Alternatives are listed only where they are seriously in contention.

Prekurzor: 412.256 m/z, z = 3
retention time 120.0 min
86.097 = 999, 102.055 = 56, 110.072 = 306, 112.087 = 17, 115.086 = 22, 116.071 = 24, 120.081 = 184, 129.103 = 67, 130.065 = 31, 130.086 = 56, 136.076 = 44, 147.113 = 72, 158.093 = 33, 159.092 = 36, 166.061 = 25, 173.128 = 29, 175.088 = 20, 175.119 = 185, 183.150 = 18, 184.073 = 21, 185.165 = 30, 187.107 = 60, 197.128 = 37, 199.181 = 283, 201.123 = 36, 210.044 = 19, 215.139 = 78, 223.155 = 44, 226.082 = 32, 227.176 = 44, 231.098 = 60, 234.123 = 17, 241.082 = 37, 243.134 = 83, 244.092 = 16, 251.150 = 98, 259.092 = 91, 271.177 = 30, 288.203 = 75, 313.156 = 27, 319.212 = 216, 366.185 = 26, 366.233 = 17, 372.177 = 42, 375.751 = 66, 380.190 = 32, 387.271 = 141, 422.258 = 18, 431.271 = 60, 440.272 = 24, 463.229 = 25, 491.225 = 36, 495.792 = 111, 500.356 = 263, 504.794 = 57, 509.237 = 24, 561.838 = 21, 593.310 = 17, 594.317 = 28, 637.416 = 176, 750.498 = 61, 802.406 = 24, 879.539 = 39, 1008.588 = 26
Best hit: LIEELHIVLR - 0.99
PTMs: none
Formula: C57H99N15O15
Theoretical neutral mass: 1233.7445 Da
Share of listed intensity explained: 77%
Cleavages seen: 8 of 9
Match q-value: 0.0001
Protein: Inheritance of peroxisomes protein 1 (spg-20, O44735)
Position in protein: 222-231
Measured neutral mass: 1233.746 Da
Residues whose order the peaks leave open: none
Annotation: 175.12 y1, 288.20 y2, 387.27 y3, 500.36 y4, 637.42 y5, 319.21 y5 2+, 750.50 y6, 375.75 y6 2+, 879.54 y7, 440.27 y7 2+, 1008.59 y8, 504.79 y8 2+, 227.18 b2, 158.09 y1-NH3, 271.18 y2-NH3, 431.27 y7-H2O 2+, 495.79 y8-H2O 2+, 199.18 a2, 215.14 int. IE-CO, 223.16 int. LH-CO, 231.10 int. EE-CO, 241.08 int. EE-H2O, 243.13 int. IE, 251.15 int. LH, 259.09 int. EE, 372.18 int. IEE, 380.19 int. ELH, 509.24 int. EELH, 86.10 immonium L/I, 102.06 immonium E, 110.07 immonium H, 112.09 immonium R-NH3

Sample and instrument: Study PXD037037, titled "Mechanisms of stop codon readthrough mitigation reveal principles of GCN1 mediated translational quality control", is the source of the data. Species listed for the study: Caenorhabditis elegans and Homo sapiens. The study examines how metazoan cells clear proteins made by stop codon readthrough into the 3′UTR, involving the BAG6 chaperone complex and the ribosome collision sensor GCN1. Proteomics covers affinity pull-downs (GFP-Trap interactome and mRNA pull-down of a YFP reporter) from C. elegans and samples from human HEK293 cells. Cleaved with trypsin. For these measurements the instrument was Q Exactive HF and fragmentation was done by HCD.